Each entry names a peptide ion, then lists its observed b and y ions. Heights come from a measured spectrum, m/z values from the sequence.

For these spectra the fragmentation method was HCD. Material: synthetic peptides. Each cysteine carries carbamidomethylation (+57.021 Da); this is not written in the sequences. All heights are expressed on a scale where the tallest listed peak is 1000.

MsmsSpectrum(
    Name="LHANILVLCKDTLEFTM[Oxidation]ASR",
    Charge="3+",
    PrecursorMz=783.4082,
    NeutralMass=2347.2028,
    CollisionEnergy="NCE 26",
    ions=[(1049.537, 1000, "y18^2"), (251.150, 768, "b2"), (728.340, 326, "y6"), (857.382, 279, "y7"), (900.455, 233, "y15^2"), (322.187, 209, "b3"), (794.379, 209, "y13^2"), (761.467, 186, "b7"), (1014.019, 186, "y17^2"), (549.314, 163, "b5"), (689.879, 163, "b12^2"), (874.551, 163, "b8"), (970.466, 163, "y8"), (639.355, 140, "b11^2"), (1186.541, 140, "y10"), (581.271, 116, "y5"), (843.913, 93, "y14^2"), (436.230, 70, "b4"), (657.822, 70, "y11^2"), (662.398, 70, "b6"), (1008.518, 70, "b17^2"), (1071.514, 70, "y9"), (1314.636, 70, "y11"), (175.119, 23, "y1")]
)

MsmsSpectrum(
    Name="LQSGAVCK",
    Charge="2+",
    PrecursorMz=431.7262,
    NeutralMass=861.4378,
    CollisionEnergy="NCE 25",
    ions=[(621.302, 1000, "y6"), (242.150, 340, "b2"), (307.143, 110, "y2"), (534.270, 100, "y5"), (749.361, 100, "y7"), (375.184, 70, "y7^2"), (406.212, 50, "y3"), (147.113, 30, "y1"), (329.182, 30, "b3"), (477.249, 20, "y4")]
)

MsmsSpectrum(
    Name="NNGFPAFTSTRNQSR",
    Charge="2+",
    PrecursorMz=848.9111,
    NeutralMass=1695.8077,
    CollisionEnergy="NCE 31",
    ions=[(286.115, 1000, "b3"), (848.433, 888, "y7"), (229.093, 787, "b2"), (632.823, 674, "y11^2"), (175.119, 360, "y1"), (1264.639, 292, "y11"), (433.183, 247, "b4"), (734.868, 236, "y13^2"), (504.252, 124, "y4"), (706.357, 112, "y12^2"), (791.890, 112, "y14^2"), (262.151, 79, "y2"), (1522.703, 67, "b14"), (548.778, 56, "y9^2"), (1193.570, 56, "b11"), (390.210, 45, "y3"), (949.481, 45, "y8"), (475.244, 34, "y8^2"), (660.354, 34, "y5"), (1435.671, 34, "b13")]
)

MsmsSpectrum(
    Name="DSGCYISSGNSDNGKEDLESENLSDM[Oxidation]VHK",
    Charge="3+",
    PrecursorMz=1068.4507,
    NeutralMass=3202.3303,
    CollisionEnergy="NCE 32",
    ions=[(1254.543, 1000, "y23^2"), (420.118, 610, "b4"), (583.182, 540, "b5"), (284.172, 400, "y2"), (732.334, 400, "y6"), (1175.536, 390, "y10"), (530.276, 280, "y4"), (1311.085, 270, "y24^2"), (1211.027, 260, "y22^2"), (959.461, 240, "y8"), (1167.511, 230, "y21^2"), (696.266, 220, "b6"), (845.419, 180, "y7"), (1304.579, 180, "y11"), (1392.617, 180, "y25^2"), (203.066, 170, "b2"), (1088.504, 150, "y9"), (980.949, 140, "y17^2"), (1417.663, 130, "y12"), (1038.463, 120, "y18^2"), (1081.979, 110, "y19^2"), (645.302, 100, "y5"), (383.240, 90, "y3"), (1532.690, 90, "y13"), (1661.732, 90, "y14"), (147.113, 70, "y1"), (260.088, 60, "b3"), (831.370, 60, "y14^2"), (480.234, 50, "y8^2"), (783.298, 50, "b7"), (1139.000, 50, "y20^2"), (588.272, 40, "y10^2"), (870.330, 30, "b8")]
)

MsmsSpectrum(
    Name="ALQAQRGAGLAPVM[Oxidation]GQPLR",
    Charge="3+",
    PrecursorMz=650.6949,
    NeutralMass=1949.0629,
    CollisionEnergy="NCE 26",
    ions=[(457.250, 1000, "y8^2"), (913.492, 600, "y8"), (1037.585, 460, "b11"), (483.778, 200, "b10^2"), (492.768, 190, "y9^2"), (717.371, 160, "y6"), (853.464, 160, "b9"), (883.478, 150, "y17^2"), (519.296, 140, "b11^2"), (966.548, 140, "b10"), (819.449, 130, "y16^2"), (427.236, 120, "b9^2"), (570.336, 110, "y5"), (385.256, 80, "y3"), (984.530, 70, "y9"), (816.440, 60, "y7"), (185.128, 50, "b2"), (313.187, 40, "b3"), (725.405, 40, "b7"), (783.930, 40, "y15^2"), (796.442, 40, "b8"), (567.823, 30, "b12^2"), (175.119, 20, "y1"), (359.189, 20, "y6^2"), (398.725, 20, "b8^2"), (384.224, 10, "b4"), (408.723, 10, "y7^2"), (513.314, 10, "y4"), (668.384, 10, "b6"), (783.414, 10, "b16^2")]
)

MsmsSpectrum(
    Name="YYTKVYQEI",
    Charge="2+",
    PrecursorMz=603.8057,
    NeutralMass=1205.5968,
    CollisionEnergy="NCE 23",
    ions=[(880.477, 1000, "y7"), (538.258, 460, "b8^2"), (327.134, 430, "b2"), (1075.510, 410, "b8"), (946.467, 310, "b7"), (132.102, 290, "y1"), (655.345, 170, "b5"), (1043.541, 170, "y8"), (261.145, 160, "y2"), (818.408, 150, "b6"), (389.203, 130, "y3"), (779.430, 120, "y6"), (552.266, 80, "y4"), (428.182, 60, "b3")]
)

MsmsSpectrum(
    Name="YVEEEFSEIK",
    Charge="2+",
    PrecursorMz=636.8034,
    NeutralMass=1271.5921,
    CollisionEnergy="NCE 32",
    ions=[(1010.468, 1000, "y8"), (263.139, 350, "b2"), (881.425, 280, "y7"), (476.271, 210, "y4"), (623.340, 200, "y5"), (752.383, 170, "y6"), (1109.536, 160, "y9"), (260.197, 150, "y2"), (147.113, 80, "y1"), (389.239, 50, "y3"), (392.182, 50, "b3"), (521.224, 10, "b4")]
)

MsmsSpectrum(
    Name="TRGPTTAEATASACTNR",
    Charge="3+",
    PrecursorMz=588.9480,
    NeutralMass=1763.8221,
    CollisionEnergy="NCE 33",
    ions=[(708.309, 1000, "y6"), (814.405, 470, "b8"), (779.346, 450, "y7"), (550.240, 370, "y4"), (685.363, 360, "b7"), (621.277, 350, "y5"), (880.394, 300, "y8"), (885.442, 260, "b9"), (614.326, 160, "b6"), (407.706, 140, "b8^2"), (390.210, 120, "y3"), (951.431, 120, "y9"), (175.119, 90, "y1"), (493.749, 70, "b10^2"), (513.278, 70, "b5"), (443.225, 60, "b9^2"), (343.185, 50, "b7^2"), (986.490, 50, "b10"), (289.162, 40, "y2"), (1080.474, 40, "y10"), (258.156, 30, "b2"), (311.142, 30, "y5^2"), (1057.527, 30, "b11"), (275.624, 20, "y4^2"), (354.658, 10, "y6^2"), (529.267, 10, "b11^2")]
)

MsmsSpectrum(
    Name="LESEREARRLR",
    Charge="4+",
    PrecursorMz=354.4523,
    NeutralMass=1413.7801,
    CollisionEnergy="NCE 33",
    ions=[(434.573, 1000, "y10^3"), (391.558, 507, "y9^3"), (175.119, 479, "y1"), (336.225, 338, "y5^2"), (288.203, 282, "y2"), (319.534, 127, "y7^3"), (224.486, 85, "y5^3"), (376.535, 56, "b9^3"), (400.746, 56, "y6^2"), (564.299, 56, "b9^2"), (243.134, 42, "b2"), (414.230, 42, "b10^3"), (222.656, 28, "y3^2"), (444.304, 28, "y3"), (300.706, 14, "y4^2")]
)